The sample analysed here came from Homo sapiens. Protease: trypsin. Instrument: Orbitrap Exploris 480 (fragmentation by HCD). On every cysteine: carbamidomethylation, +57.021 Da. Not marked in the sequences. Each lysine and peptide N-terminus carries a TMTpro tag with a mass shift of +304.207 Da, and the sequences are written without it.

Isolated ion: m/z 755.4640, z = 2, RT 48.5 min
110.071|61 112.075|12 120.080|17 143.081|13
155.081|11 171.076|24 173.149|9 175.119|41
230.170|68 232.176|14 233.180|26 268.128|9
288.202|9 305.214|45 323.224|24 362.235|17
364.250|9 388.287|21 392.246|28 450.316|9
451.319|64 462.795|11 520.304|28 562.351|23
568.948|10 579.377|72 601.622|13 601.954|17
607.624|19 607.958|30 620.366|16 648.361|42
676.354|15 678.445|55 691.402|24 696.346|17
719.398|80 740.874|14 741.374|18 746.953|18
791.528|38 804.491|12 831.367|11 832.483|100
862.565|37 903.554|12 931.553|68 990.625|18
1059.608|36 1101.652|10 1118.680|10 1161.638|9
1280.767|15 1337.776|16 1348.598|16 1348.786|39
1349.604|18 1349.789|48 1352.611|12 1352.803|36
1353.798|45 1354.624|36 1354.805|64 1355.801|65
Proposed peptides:
1) SQQALVQK: near certain
PTMs: only the fixed ones; Chemical formula: C54[13C]14H118N14[15N]4O19; Monoisotopic mass: 1508.9172 Da; Precursor mass error: -2.5 ppm; Matched intensity: 46%; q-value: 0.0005; Source protein: ATP synthase peripheral stalk subunit b, mitochondrial (ATP5PB, P24539); Protein's organism: Homo sapiens
Assigned peaks: {"305.214": "tag ion", "364.250": "a1", "392.246": "b1", "451.319": "y1", "520.304": "b2", "562.351": "y2-NH3", "579.377": "y2", "620.366": "a3", "648.361": "b3", "678.445": "y3", "691.402": "a4", "719.398": "b4", "746.953": "precursor-NH3²⁺", "791.528": "y4", "804.491": "a5", "832.483": "b5", "862.565": "y5", "903.554": "a6", "931.553": "b6", "990.625": "y6", "1059.608": "b7", "1101.652": "y7-NH3", "1118.680": "y7"}